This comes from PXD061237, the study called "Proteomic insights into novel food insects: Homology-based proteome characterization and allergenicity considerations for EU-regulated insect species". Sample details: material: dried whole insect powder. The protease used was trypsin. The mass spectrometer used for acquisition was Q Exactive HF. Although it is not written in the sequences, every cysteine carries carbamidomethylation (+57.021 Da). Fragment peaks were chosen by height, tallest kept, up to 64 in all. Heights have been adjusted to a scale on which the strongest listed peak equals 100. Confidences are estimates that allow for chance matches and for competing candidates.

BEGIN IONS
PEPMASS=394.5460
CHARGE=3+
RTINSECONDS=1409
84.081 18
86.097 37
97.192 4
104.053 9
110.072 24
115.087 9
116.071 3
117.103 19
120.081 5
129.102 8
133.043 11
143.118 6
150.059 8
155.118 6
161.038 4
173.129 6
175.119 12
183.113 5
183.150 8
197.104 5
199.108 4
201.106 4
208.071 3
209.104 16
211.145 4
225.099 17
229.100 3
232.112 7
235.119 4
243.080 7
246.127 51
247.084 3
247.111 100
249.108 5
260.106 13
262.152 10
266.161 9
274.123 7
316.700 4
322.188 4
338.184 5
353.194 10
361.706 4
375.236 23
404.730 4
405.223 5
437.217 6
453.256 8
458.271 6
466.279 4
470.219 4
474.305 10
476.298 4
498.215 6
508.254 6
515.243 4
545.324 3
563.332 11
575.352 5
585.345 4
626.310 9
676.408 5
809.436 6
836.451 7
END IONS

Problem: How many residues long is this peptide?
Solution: It has 10 residues.

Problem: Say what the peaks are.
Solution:
150.059 y1 +M
247.111 y2 +P
585.345 y5 +KPL
361.706 y6 2+ +H
809.436 y7 +S
405.223 y7 2+
260.106 b2 +VC
229.100 y2-H2O
353.194 y6-NH3 2+
232.112 a2
338.184 int ISH
466.279 int ISHK
476.298 int HKPL
498.215 int CISH
84.081 immonium K-NH3
86.097 immonium L/I
104.053 immonium M
110.072 immonium H
133.043 immonium C(cam)

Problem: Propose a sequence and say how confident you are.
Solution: VCISHKPLPM, confident, 99%